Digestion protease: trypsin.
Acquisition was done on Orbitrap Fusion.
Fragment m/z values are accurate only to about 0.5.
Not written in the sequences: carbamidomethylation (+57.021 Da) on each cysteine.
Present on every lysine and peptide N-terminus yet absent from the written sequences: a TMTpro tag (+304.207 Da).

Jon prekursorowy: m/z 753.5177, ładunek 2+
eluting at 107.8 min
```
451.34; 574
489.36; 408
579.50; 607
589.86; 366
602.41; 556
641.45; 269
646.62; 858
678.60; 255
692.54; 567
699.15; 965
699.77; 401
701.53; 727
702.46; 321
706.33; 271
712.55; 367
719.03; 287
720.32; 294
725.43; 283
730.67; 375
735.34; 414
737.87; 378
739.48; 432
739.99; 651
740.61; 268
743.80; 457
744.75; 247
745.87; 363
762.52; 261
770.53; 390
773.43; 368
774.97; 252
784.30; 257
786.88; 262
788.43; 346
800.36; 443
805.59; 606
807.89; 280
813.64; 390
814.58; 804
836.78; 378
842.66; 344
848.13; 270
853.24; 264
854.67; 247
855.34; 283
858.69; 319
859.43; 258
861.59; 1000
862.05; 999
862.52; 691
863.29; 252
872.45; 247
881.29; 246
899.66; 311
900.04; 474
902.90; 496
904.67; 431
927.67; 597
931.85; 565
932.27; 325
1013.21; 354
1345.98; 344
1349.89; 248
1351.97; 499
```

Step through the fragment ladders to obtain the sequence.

The precursor's neutral mass is 1505.021 Da, given m/z 753.5177 and charge 2+.

In the y series, reading runs from the C-terminus and begins at water plus a proton (19.018):
y1 451.34: +432.32 = K(+304.21)
y2 579.50: +128.16 = Q
y3 692.54: +113.04 = L/I
y4 805.59: +113.05 = L/I
y5 904.67: +99.08 = V
Step from the last y ion to MH+: 601.36 = maybe C(+57.02) + H, after taking off the terminal +304.21; order not shown

b ladder from the N-terminus, baseline proton = 1.007:
b2 489.36: +488.35 = maybe A + L/I, or P + S, after taking off the terminal +304.21; order not shown
b3 602.41: +113.05 = L/I
b4 701.53: +99.12 = V
b5 814.58: +113.05 = L/I
b6 927.67: +113.09 = L/I
Between the last b ion and the whole peptide (MH+ - H2O): 560.35 = maybe K(+304.21) + Q; order not shown

Together the steps give [488.35]LVLLQK, with each open stretch written as its mass. Leu and Ile weigh the same, so both are written L.

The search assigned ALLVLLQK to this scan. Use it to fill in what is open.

Gap 488.35 -> (+304.21)-AL (488.328)
Calculated mass 1505.020 Da; observed 1505.021 Da.

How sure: 0.99
Marked peaks:
451.34 → y(1)
489.36 → b(2)
579.50 → y(2)
602.41 → b(3)
692.54 → y(3)
701.53 → b(4)
702.46 → b(4) iso1
805.59 → y(4)
814.58 → b(5)
904.67 → y(5)
927.67 → b(6)